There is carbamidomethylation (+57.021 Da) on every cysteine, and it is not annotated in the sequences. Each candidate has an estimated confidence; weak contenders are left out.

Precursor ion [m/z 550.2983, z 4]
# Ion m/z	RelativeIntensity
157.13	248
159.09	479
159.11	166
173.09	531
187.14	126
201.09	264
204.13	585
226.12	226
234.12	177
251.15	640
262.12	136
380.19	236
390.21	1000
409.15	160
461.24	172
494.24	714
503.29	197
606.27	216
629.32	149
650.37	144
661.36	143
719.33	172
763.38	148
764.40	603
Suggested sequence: LHENPQVDKFLINFLWGK [99%]
Formula: C105H156N26O26; Precursor error: -2.0 ppm; Protein: Alpha/beta hydrolase (IGS65_002895, A0AAX1K3T3); Position in protein: 264-281; Organism: Streptococcus mutans
Labelled peaks:
204.13 y2 +GK
390.21 y3 +W
503.29 y4 +L
650.37 y5 +F
764.40 y6 +N
251.15 b2 +LH
380.19 b3 +E
494.24 b4 +N
661.36 b11++
226.12 internal PQ
234.12 internal NF-CO
262.12 internal NF
159.09 imm(W)

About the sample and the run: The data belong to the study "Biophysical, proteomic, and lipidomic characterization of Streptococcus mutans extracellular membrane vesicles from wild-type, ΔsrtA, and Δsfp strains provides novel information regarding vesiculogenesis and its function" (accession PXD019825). Sample source (organism): Streptococcus mutans serotype C. The sample: material: cytoplasmic membrane; medium: Terleckyj defined medium; genotype: srtA deletion. The digesting enzyme was trypsin. Data acquired on Q Exactive HF.